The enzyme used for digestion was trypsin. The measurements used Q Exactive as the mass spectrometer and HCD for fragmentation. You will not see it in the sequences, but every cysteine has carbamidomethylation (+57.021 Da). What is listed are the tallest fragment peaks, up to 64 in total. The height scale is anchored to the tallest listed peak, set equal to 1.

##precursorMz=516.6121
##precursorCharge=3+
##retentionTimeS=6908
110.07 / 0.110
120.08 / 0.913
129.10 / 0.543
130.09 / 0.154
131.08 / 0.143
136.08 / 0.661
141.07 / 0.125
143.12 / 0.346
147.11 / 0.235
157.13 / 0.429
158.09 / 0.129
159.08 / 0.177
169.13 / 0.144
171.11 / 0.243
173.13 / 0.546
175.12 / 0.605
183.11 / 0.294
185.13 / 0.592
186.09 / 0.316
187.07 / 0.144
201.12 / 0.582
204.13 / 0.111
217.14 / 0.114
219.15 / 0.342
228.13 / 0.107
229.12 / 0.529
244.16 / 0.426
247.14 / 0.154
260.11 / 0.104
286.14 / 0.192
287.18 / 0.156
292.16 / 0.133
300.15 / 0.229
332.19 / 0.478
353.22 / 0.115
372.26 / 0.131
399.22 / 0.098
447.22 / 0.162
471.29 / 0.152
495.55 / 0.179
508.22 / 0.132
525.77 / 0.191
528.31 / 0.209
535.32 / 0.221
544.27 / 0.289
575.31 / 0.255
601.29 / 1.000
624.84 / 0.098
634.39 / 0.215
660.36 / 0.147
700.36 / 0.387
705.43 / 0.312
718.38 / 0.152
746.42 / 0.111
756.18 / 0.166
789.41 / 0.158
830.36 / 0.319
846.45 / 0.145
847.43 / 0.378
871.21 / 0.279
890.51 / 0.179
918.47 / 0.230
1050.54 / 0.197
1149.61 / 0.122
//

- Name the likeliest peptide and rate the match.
  LDAVVCNAAVYKPK
Estimated confidence: confident

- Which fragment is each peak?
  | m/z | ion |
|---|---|
| 129.10 | y1-18 |
| 130.09 | y1-17 |
| 136.08 | imm Y |
| 147.11 | y1 |
| 201.12 | a2 |
| 229.12 | b2 |
| 244.16 | y2 |
| 286.14 | DAV internal |
| 300.15 | b3 |
| 353.22 | y6(2+) |
| 372.26 | y3 |
| 399.22 | b4 |
| 525.77 | y9(2+) |
| 535.32 | y4 |
| 575.31 | y10(2+) |
| 624.84 | y11(2+) |
| 634.39 | y5 |
| 660.36 | y12(2+) |
| 705.43 | y6 |
| 890.51 | y8 |
| 1050.54 | y9 |
| 1149.61 | y10 |

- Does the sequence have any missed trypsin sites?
  None.

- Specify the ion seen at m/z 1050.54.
  m/z 1050.54 corresponds to y9, i.e. the last 9 residues (CNAAVYKPK), charge 1+.

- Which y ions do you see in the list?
  y1, y2, y3, y4, y5, y6, y8, y9, y10, y11 and y12.